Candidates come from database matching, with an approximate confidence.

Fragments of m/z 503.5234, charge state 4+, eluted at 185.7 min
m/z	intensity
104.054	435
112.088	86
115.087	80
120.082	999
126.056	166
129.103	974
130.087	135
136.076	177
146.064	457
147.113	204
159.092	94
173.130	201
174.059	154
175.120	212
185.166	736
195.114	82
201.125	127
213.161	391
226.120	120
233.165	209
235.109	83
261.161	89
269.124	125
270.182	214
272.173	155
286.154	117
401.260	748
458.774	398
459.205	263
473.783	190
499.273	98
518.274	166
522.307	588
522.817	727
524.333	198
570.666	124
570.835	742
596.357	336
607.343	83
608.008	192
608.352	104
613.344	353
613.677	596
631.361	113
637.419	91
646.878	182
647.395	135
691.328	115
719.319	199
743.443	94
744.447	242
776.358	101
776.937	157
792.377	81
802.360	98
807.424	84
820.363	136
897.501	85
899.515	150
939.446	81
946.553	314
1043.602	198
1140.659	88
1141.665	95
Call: [Acetyl]-MERPYTFKDFLLRPR - confident
PTMs: acetylation on the N-terminus; Chemical formula: C93H143N25O23S; Calculated mass: 2010.0509 Da; Matched intensity: 52%; Bonds covered: 9 of 14; From protein: E3 ubiquitin-protein ligase NEDD4-like (NEDD4L, Q96PU5); Measured neutral mass: 2010.064 Da; Order not shown by the fragments: E2-R3, P4-Y5, F10-R13
Matched peaks: 120.082 imm. F, 401.260 y6^2+, 522.817 y8^2+, 613.677 y14^3+ isotope, 146.064 a1, 104.054 imm. M, 458.774 y7^2+, 613.344 y14^3+, 596.357 y9^2+, 459.205 b3, 175.120 y1, 233.165 internal FL-CO, 719.319 b5, 524.333 y4-NH3, 646.878 y10^2+, 136.076 imm. Y, 518.274 internal RPYT, 776.937 y12^2+, 272.173 y2, 174.059 b1, 899.515 y7-NH3, 820.363 b6, 286.154 internal ER, 691.328 a5, 802.360 b6-H2O, 637.419 y5-NH3, 261.161 internal FL, 112.088 imm. R-NH3, 792.377 a6
Another precursor seems to contribute: VLGVPPPQIFWKK, charge 3, m/z 503.64; its peaks: 147.113 y1, 213.161 b2, 270.182 b3, 946.553 y7, 1043.602 y8, 1140.659 y9

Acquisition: Biological source: Homo sapiens. Sample conditions: material: cell line; strain: OVCA433. MS2 fragmentation method: HCD.